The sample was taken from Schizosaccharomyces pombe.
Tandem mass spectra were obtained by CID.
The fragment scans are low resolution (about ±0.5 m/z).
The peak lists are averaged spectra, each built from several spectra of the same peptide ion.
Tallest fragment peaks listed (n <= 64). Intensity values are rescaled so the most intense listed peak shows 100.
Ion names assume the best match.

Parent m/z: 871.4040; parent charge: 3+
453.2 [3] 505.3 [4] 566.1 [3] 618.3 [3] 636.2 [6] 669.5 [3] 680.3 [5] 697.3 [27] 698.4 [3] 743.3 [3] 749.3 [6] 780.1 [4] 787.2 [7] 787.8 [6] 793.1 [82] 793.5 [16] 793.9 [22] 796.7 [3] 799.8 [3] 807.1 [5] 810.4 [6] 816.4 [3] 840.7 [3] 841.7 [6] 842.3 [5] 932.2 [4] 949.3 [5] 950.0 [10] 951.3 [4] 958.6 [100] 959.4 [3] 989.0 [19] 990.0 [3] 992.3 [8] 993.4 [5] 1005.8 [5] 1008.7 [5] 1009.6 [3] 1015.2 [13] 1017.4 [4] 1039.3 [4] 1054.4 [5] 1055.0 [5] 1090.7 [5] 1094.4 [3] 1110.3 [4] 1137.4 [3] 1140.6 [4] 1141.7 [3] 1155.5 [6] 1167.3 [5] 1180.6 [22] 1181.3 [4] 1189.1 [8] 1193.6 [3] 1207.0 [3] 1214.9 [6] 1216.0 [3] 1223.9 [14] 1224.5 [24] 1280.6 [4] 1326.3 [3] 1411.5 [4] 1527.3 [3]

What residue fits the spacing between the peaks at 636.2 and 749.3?
The step is 113.1; leucine or isoleucine (L/I) has residue mass 113.1 and matches it.

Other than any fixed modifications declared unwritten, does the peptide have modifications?
No, none to report.

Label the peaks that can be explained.
  453.2 b(5)-H2O
  505.3 y(4)
  636.2 y(5)
  680.3 b(7)-NH3
  697.3 b(7)
  698.4 b(7) M+1
  749.3 y(6)
  958.6 y(16)^2+
  989.0 b(18)^2+
  992.3 y(8)
  993.4 y(8) M+1
  1015.2 y(17)^2+
  1137.4 y(9)-H2O
  1155.5 y(9)
  1180.6 b(21)^2+
  1207.0 y(21)^2+
  1224.5 b(22)^2+

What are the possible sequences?
AQGVDIIPSNDFSLYDQIMDHSF - secure

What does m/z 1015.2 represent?
The peak at m/z 1015.2 is assigned to y(17)^2+, which represents the last 17 residues (IPSNDFSLYDQIMDHSF), charge 2+.

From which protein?
Probable 5-methyltetrahydropteroyltriglutamate--homocysteine methyltransferase (met26, Q9UT19), residues 52 to 74.

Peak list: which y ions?
y4, y5, y6, y8, y9, y16, y17 and y21.